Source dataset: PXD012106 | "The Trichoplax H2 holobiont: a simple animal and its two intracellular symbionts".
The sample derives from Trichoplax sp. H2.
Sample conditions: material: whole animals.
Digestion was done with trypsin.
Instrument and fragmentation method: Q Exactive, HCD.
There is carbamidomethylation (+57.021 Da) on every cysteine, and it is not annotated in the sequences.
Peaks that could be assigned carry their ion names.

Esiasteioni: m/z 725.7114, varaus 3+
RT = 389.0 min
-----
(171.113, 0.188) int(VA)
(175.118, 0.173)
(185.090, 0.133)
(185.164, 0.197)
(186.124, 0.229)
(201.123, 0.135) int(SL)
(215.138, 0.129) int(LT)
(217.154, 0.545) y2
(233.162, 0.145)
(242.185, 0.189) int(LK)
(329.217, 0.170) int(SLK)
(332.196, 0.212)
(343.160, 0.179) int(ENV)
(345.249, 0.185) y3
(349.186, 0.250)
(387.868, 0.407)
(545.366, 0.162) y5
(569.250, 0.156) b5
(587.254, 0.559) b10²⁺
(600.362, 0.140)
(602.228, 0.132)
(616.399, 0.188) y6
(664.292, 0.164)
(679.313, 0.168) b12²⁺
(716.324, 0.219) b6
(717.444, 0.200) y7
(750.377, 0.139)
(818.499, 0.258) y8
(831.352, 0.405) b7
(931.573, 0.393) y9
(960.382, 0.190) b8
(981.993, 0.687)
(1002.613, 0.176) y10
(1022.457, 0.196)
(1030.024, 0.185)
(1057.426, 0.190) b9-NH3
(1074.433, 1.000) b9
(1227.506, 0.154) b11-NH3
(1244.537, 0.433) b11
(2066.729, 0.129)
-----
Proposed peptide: [Gln->pyro-Glu]-QDVKDFDENVALTTASLKVV 99%
Mods: cyclisation to pyroglutamate on the N-terminus; Molecular formula: C96H155N23O34; Intensity explained: 65%; Bonds covered: 13 of 19; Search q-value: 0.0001; Order taken from the database: Q1-D5, S16-L17